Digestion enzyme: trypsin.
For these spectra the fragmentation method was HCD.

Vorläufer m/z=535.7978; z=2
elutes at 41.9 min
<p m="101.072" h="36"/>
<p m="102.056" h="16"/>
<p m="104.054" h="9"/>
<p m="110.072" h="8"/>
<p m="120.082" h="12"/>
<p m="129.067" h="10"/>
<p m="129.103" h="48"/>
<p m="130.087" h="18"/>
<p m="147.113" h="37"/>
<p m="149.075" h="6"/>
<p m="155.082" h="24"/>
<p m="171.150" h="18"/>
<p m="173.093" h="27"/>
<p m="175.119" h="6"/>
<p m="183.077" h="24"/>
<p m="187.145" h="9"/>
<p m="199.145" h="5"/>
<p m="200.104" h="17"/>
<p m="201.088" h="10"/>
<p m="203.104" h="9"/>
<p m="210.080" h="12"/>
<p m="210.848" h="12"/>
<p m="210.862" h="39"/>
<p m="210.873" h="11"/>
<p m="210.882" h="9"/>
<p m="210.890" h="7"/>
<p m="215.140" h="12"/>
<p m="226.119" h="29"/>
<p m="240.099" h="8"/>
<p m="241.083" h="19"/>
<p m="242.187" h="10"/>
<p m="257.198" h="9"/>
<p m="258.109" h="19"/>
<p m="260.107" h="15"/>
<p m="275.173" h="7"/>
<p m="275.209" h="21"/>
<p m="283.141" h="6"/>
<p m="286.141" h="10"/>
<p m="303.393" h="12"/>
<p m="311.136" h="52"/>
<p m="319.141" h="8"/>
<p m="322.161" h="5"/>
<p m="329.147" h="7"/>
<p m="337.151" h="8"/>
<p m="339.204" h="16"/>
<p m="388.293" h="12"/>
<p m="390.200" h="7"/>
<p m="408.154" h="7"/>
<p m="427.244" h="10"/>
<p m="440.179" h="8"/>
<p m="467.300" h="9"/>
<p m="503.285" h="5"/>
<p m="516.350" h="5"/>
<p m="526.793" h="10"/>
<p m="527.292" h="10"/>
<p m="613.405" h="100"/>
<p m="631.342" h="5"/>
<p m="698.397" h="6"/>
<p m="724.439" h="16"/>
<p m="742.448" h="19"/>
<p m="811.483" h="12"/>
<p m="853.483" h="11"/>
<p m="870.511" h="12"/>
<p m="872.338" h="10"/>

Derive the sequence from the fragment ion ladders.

In neutral form, the 2+ precursor at m/z 535.7978 has a mass of 1069.581 Da.

The y series goes from the C-terminus, and its starting value is water plus a proton (19.018):
y1 147.113: +128.095 = K
y2 275.209: +128.096 = K
y3 388.293: +113.084 = L/I
y4 516.350: +128.057 = Q
y5 613.405: +97.055 = P
y6 742.448: +129.043 = E
y7 870.511: +128.063 = Q
Going from the last y ion to the whole peptide (MH+): 200.08 = maybe A + E; order not shown

The b series goes from the N-terminus, and its starting value is a proton (1.007):
b2 201.088: +200.081 = maybe A + E; order not shown
b3 329.147: +128.059 = Q

Result: (200.081 Da)QEPQLKK, incomplete where a mass is shown. L = Leu or Ile.

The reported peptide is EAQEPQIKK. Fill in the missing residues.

The gap of 200.081 is EA, calculated 200.080.
The peptide's calculated mass is 1069.577 Da.

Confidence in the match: 0.99
Interpreted peaks: Q immonium = 101.072 | a(1) = 102.056 | y(1)-H2O = 129.103 | y(1)-NH3 = 130.087 | y(1) = 147.113 | a(2) = 173.093 | b(2)-H2O = 183.077 | internal AQ = 200.104 | b(2) = 201.088 | internal PQ = 226.119 | internal QE-H2O = 240.099 | internal IK = 242.187 | y(2)-H2O = 257.198 | internal QE = 258.109 | y(2) = 275.209 | b(3)-H2O = 311.136 | b(3) = 329.147 | internal PQI = 339.204 | y(3) = 388.293 | y(7)-NH3^2 = 427.244 | b(4)-H2O = 440.179 | internal PQIK = 467.300 | y(4) = 516.350 | precursor-H2O^2 = 526.793 | precursor-H2O^2+i = 527.292 | y(5) = 613.405 | y(6)-H2O = 724.439 | y(6) = 742.448 | y(7)-NH3 = 853.483 | y(7) = 870.511